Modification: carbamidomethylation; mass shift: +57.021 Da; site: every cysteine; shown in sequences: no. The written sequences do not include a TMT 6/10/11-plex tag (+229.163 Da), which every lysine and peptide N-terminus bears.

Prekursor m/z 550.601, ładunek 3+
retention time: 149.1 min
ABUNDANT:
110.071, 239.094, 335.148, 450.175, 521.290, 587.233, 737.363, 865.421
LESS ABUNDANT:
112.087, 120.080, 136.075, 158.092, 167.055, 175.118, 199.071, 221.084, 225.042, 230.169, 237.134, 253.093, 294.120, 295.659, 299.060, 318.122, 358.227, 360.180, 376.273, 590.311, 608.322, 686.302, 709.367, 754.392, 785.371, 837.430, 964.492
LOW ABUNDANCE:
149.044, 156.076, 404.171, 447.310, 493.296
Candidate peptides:
  QYSEQVVHN(+0.98)CR (99%)
Formula: C66[13C]4H109N20[15N]O23S; Calculated monoisotopic mass: 1648.7830 Da; Explained intensity: 78%; Bonds covered: 10 of 10; Protein's organism: Chlamydomonas reinhardtii; Stretches of unproven order: none
Peak identities: 175.118 = y(1) +R, 335.148 = y(2) +C, 450.175 = y(3) +N(+0.98), 587.233 = y(4) +H, 294.120 = y(4)²⁺, 686.302 = y(5) +V, 785.371 = y(6) +V, 358.227 = b(1) +Q, 521.290 = b(2) +Y, 608.322 = b(3) +S, 737.363 = b(4) +E, 865.421 = b(5) +Q, 964.492 = b(6) +V, 158.092 = y(1)-NH3, 318.122 = y(2)-NH3, 590.311 = b(3)-H2O, 493.296 = a(2), 709.367 = a(4), 837.430 = a(5), 237.134 = internal VH, 253.093 = internal HN(+0.98), 110.071 = Imm-H, 112.087 = Imm-R-NH3, 136.075 = Imm-Y, 230.169 = whole tag

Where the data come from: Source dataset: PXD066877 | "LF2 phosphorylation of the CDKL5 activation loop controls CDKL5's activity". Sample source (organism): Chlamydomonas reinhardtii. Sample details: method: TMT 6-plex, Q Exactive Plus. Enzymatic digestion was performed using trypsin. Spectra were acquired by HCD fragmentation.